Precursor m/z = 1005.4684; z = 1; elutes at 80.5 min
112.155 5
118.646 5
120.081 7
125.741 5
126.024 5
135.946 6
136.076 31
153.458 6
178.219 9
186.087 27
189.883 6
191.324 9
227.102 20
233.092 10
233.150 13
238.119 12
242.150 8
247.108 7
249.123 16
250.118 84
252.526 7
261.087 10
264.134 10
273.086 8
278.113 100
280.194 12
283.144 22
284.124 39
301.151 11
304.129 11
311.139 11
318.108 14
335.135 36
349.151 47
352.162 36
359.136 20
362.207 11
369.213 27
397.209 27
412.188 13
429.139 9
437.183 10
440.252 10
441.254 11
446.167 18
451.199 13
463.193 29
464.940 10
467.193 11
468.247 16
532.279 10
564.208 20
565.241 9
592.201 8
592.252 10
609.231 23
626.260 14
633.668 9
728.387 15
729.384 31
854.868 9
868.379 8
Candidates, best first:
1. NYGQYFTL 99%
Modifications: none | Molecular formula: C48H64N10O14 | Monoisotopic mass: 1004.4603 Da | Explained intensity: 40% | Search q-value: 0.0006 | From protein: Lathosterol oxidase (SC5D, O75845) | Residues: 239-246 | Protein's organism: Homo sapiens | Measured neutral mass: 1004.461 Da
Fragment annotation:
y2	233.150
b2	278.113
b3	335.135
b4	463.193
b5	626.260
y3-H2O	362.207
b4-NH3	446.167
b5-NH3	609.231
a2	250.118
int YGQ	349.151
int YFT	412.188
imm. F	120.081
imm. Y	136.076

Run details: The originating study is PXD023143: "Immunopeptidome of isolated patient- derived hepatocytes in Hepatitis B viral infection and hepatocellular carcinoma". Taxonomy: Homo sapiens. Conditions of this sample: extract: HLA-I bound peptides (immunoprecipitation). Digestion enzyme: none used. Instrument: Orbitrap Fusion Lumos (fragmentation by HCD).